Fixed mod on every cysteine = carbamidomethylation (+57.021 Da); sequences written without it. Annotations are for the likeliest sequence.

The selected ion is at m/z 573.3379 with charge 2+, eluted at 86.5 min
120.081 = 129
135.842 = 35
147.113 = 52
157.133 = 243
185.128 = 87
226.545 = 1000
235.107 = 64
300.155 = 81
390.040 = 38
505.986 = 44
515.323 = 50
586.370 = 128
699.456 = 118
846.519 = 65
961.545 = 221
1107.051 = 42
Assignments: 120.081 is immonium F; 157.133 is a_2; 185.128 is b_2; 300.155 is b_3; 586.370 is y_5; 699.456 is y_6; 846.519 is y_7; 961.545 is y_8
Match: AIDFLALNLR (99%)
Formula: C53H88N14O14; Calculated mass: 1144.6604 Da; Intensity explained: 45%; Bond coverage: 4 of 9; Neutral mass: 1144.661 Da; Order taken from the database: A1-I2, A6-R10

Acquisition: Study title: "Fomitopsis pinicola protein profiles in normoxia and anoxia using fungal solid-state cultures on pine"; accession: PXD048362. The sample originates from Fomitopsis pinicola. The proteins underwent trypsin digestion. Instrument: Orbitrap Exploris 480.